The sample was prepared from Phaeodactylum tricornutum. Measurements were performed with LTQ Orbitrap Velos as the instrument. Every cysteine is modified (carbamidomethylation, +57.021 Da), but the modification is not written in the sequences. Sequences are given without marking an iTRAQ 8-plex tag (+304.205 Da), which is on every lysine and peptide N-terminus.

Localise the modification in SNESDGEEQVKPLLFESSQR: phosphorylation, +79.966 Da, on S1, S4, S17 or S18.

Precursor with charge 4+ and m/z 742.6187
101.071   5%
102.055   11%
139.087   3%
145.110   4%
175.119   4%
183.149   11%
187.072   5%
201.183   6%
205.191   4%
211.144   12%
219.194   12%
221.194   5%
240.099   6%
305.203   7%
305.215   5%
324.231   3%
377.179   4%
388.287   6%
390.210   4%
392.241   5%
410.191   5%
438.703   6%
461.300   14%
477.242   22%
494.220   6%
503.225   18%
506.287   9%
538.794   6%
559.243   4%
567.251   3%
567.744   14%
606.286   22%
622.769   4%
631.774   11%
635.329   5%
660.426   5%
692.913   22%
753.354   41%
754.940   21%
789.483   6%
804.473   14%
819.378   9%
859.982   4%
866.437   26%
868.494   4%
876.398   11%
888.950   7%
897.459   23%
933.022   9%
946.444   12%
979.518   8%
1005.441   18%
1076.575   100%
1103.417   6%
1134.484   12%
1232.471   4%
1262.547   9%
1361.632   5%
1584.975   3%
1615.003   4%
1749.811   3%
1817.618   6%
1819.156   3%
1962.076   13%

The modified residue is S4: SNES(ph)DGEEQVKPLLFESSQR. There is a fit between b1 at 392.241, b2 at 506.287 and b3 at 635.329 and S4, and none between b1 at 392.241, b2 at 506.287 and b3 at 635.329 and S1. The signal assigned to y6 at 753.354, y7 at 866.437 and y9 at 1076.575 is compatible with S4 and not with S17. Agreement with y6 at 753.354, y7 at 866.437 and y9 at 1076.575 is found for S4 but not for S18.

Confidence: 99%
Fragment matches: {"175.119": "y1 +R", "390.210": "y3 +SQ", "477.242": "y4 +S", "606.286": "y5 +E", "753.354": "y6 +F", "377.179": "y6++", "866.437": "y7 +L", "979.518": "y8 +L", "1076.575": "y9 +P", "538.794": "y9++", "754.940": "y10++ +K", "804.473": "y11++ +V", "868.494": "y12++ +Q", "933.022": "y13++ +E", "392.241": "b1 +S", "506.287": "b2 +N", "635.329": "b3 +E", "1103.417": "b7", "1232.471": "b8 +E", "946.444": "b11++ +QVK", "859.982": "y12-NH3++", "819.378": "b5-H3PO4", "876.398": "b6-H3PO4", "1005.441": "b7-H3PO4", "1134.484": "b8-H3PO4", "1262.547": "b9-H3PO4", "1361.632": "b10-H3PO4", "897.459": "b11-H3PO4++", "183.149": "internal-PL-CO", "187.072": "internal-GE", "211.144": "internal-PL", "324.231": "internal-PLL", "660.426": "internal-QVK", "789.483": "internal-EQVK", "101.071": "Imm-Q", "102.055": "Imm-E", "305.215": "whole tag"}